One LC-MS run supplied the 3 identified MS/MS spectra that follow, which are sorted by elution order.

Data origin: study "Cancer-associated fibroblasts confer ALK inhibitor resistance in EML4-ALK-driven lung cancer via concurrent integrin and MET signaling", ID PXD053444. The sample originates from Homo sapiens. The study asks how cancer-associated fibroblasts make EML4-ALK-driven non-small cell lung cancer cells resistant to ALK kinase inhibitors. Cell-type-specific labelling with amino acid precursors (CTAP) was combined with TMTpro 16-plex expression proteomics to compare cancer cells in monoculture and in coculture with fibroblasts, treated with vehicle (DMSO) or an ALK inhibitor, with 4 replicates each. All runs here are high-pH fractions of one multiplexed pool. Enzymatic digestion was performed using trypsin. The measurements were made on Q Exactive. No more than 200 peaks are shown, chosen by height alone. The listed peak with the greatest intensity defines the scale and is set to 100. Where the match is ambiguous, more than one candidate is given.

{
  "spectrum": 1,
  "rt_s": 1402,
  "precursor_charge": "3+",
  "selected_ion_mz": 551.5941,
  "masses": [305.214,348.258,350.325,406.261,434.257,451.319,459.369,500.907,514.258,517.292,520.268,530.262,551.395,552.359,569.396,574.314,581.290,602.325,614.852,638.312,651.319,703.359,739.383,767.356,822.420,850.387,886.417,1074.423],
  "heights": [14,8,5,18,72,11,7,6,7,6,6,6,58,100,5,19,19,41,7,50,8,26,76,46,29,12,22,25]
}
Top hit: (tmtpro)-EM(ox)GEM(ox)HRELNA - 0.99
PTMs: a TMTpro tag on the N-terminus, oxidation on M2 and oxidation on M5
Theoretical neutral mass: 1651.7619 Da
Precursor error: -0.9 ppm
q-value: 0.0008
Precursor neutral mass: 1651.760 Da
Peaks accounted for:
602.325	y5
739.383	y6
886.417	y7
434.257	b1
581.290	b2
638.312	b3
767.356	b4
822.420	y7-CH4SO
517.292	b2-CH4SO
574.314	b3-CH4SO
703.359	b4-CH4SO
850.387	b5-CH4SO
406.261	a1
530.262	parent-CH4SO+++
305.214	whole tag

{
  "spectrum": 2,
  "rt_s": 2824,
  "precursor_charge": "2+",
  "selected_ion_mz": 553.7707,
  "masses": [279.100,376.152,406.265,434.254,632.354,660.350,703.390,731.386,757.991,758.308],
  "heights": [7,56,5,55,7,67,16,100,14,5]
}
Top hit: (tmtpro)-EPEAPEM - 0.90
PTMs: a TMTpro tag on the N-terminus
Theoretical neutral mass: 1105.5286 Da
Precursor error: -1.6 ppm
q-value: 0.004
Precursor neutral mass: 1105.527 Da
Peaks accounted for:
279.100	y2
376.152	y3
434.254	b1
660.350	b3
731.386	b4
406.265	a1
632.354	a3
703.390	a4

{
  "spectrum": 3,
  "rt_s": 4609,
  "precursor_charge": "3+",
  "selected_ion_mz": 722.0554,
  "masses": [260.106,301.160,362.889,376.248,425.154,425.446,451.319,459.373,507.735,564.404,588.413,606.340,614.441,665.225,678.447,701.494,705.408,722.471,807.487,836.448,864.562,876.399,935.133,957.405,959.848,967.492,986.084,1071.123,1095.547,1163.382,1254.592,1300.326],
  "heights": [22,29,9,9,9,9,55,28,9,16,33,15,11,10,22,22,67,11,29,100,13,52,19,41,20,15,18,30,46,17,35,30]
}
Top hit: (tmtpro)-ATEVMMQYVENLK(tmtpro) - 0.99
PTMs: a TMTpro tag on the N-terminus and a TMTpro tag on K13
Theoretical neutral mass: 2163.1565 Da
Precursor error: -5.6 ppm
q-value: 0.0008
Precursor neutral mass: 2163.144 Da
Peaks accounted for:
451.319	y1
564.404	y2
678.447	y3
807.487	y4
376.248	b1
606.340	b3
705.408	b4
836.448	b5
967.492	b6
1095.547	b7
260.106	internal MQ